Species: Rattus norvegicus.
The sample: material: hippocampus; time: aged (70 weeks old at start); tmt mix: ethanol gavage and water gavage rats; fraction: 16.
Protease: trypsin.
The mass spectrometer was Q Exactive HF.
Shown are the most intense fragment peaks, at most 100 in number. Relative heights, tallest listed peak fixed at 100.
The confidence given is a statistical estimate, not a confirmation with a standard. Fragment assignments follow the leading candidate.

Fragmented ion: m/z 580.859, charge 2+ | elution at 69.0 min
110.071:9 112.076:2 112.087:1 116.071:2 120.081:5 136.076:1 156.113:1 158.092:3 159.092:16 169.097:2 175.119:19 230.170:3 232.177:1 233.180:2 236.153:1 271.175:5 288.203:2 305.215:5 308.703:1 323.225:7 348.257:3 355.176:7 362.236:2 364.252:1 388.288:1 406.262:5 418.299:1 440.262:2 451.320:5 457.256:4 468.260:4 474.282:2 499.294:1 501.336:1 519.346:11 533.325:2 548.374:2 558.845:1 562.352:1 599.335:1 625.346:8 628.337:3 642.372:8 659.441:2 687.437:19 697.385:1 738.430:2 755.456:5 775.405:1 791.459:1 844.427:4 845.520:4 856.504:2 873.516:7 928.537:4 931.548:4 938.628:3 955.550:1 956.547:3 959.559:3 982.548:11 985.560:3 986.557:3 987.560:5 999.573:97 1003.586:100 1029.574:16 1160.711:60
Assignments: 1160.711 p | 175.119 y1 | 687.437 b4 | 159.092 Imm-W | 519.346 b2 | 625.346 y5-NH3 | 642.372 y5 | 873.516 b5 | 355.176 internal-PAW | 406.262 b1 | 271.175 y2-NH3 | 305.215 cleaved tag | 755.456 y6 | 845.520 a5 | 468.260 internal-LPAW | 457.256 y3-NH3 | 158.092 y1-NH3 | 659.441 a4 | 738.430 y6-NH3 | 288.203 y2 | 474.282 y3 | 112.087 Imm-R-NH3 | 501.336 b2-H2O
First choice: (+304.21)-TLPAWIR [0.99]
Mods: a TMTpro tag on the N-terminus; Chemical formula: C49[13C]7H90N12[15N]2O12; Matched intensity: 38%; Neutral mass: 1159.703 Da; Residues the ladder does not order: P3-A4